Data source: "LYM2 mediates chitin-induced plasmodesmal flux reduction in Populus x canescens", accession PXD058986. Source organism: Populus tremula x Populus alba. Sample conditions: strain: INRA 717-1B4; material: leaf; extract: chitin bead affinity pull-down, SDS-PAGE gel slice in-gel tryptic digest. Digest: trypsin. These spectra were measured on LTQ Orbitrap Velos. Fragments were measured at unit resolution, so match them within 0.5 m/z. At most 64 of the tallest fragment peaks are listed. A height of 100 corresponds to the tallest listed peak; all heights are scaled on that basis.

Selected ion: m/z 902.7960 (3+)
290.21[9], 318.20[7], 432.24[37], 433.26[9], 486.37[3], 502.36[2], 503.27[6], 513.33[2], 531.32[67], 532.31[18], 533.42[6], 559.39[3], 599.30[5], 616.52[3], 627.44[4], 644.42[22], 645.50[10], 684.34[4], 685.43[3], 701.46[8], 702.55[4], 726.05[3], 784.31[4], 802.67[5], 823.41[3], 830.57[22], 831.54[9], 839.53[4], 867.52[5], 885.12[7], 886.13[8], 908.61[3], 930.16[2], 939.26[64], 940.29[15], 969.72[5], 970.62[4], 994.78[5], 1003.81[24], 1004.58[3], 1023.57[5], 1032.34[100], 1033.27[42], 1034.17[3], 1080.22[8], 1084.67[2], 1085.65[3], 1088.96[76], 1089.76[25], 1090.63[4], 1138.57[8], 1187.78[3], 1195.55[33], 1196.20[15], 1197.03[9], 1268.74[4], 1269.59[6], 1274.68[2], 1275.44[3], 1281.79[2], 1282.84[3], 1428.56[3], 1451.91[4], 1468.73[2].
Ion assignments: 290.21 is a2, 318.20 is b2, 432.24 is b3, 433.26 is b3+i, 513.33 is b4-H2O, 531.32 is b4, 532.31 is b4+i, 627.44 is b5-NH3, 644.42 is b5, 645.50 is b5+i, 684.34 is b6-NH3, 701.46 is b6, 702.55 is b6+i, 830.57 is b7, 831.54 is b7+i, 939.26 is y18^2, 1003.81 is y19^2, 1032.34 is y20^2, 1084.67 is y10, 1088.96 is y21^2, 1138.57 is y22^2, 1195.55 is y23^2, 1268.74 is y24^2
Call: (+57.02)-IFNVLGEPVDDLGPVDTGTTSPIHR
Probability: 0.40
Not ruled out: n/a
Precursor neutral mass: 2705.366 Da